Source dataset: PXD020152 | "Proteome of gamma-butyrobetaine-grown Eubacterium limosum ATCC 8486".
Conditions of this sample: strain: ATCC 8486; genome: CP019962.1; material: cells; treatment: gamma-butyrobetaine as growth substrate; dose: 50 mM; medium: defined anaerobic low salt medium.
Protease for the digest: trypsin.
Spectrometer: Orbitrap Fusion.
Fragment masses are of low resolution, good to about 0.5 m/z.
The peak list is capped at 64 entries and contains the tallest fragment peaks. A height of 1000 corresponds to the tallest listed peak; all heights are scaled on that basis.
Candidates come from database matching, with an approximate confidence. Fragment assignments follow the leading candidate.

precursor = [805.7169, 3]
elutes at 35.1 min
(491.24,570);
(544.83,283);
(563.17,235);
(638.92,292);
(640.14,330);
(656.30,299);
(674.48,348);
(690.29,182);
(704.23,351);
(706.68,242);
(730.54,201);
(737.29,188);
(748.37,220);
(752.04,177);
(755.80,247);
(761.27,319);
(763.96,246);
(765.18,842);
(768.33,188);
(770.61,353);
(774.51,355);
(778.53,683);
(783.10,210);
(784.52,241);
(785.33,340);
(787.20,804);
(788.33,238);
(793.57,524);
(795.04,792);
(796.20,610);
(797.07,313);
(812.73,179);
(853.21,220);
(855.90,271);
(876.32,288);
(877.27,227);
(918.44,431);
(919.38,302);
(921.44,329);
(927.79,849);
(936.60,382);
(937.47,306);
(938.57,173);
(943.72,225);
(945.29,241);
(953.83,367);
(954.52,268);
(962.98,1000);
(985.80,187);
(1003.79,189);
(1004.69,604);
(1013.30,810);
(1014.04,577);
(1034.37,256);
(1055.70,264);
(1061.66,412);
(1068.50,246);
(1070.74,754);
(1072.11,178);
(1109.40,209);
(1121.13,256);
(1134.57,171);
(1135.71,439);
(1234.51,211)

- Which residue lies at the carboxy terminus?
  Lysine, written K.

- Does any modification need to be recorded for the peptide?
  None.

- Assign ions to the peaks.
  491.24 y4 | 1068.50 y9 | 656.30 y11 2+ | 855.90 y15 2+ | 793.57 b7 | 1034.37 b9 | 1234.51 b11 | 674.48 b12 2+ | 812.73 b14 2+ | 927.79 b16 2+ | 962.98 b17 2+ | 1070.74 b19 2+ | 921.44 y8 or b8

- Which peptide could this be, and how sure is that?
  - AREEGYSQIAELFEETATNEK (prob. 99%)